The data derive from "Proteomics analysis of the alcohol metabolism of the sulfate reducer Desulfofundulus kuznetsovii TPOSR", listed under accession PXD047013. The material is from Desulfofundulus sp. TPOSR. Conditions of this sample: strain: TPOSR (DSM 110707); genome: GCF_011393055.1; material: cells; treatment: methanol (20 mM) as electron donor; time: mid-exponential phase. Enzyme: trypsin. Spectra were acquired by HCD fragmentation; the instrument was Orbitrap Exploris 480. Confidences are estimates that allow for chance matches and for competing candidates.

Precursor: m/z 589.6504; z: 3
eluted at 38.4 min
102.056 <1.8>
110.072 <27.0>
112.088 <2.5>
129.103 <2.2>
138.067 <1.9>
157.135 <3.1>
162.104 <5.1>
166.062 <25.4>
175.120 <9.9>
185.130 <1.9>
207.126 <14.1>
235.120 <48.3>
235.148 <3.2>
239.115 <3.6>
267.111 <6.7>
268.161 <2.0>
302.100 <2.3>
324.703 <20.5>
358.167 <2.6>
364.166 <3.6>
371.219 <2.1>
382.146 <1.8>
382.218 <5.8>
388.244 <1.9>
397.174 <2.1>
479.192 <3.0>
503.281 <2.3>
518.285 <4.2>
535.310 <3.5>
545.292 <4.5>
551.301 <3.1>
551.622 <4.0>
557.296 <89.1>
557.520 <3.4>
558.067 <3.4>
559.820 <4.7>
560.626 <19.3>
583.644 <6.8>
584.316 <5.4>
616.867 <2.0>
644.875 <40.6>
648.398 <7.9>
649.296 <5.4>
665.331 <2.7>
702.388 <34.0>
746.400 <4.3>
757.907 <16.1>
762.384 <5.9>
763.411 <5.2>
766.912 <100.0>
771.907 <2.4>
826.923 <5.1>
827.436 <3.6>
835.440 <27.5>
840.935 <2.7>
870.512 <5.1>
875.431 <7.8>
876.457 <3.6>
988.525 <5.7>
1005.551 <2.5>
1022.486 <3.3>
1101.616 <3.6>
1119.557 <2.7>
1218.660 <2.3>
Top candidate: PHEDGILLEDIFGRR (confidence 99%)
Mods: none | Monoisotopic mass: 1765.9111 Da | Precursor error: +10.3 ppm | Intensity explained: 81% | Source protein: Predicted RNA-binding protein (SAMN02745219_00572, A0A1M6C2Q7) | Residues: 26-40 | Neutral mass: 1765.929 Da | Termini: one end was not made by the enzyme | Stretches of unproven order: G5-I6, L8-E9, G13-R14
Ion assignments:
E immonium: 102.06
H immonium: 110.07
R-NH3 immonium: 112.09
y1: 175.12
a2: 207.13
b2: 235.12
int HE-CO: 239.12
int HE: 267.11
y4++: 268.16
int EDG: 302.10
y5++: 324.70
b3: 364.17
y3-NH3: 371.22
y6++: 382.22
y3: 388.24
b4: 479.19
y8++: 503.28
y4-NH3: 518.29
y4: 535.31
y9-NH3++: 551.30
y14+++: 557.30
y9++: 559.82
precursor-H2O+++: 583.64
y11++: 644.88
y5: 648.40
b6: 649.30
y12++: 702.39
y6-NH3: 746.40
y13-H2O++: 757.91
b7: 762.38
y13++: 766.91
y14-NH3++: 826.92
y14++: 835.44
y7-NH3: 875.43
y8-NH3: 988.53
y8: 1005.55
y9-NH3: 1101.62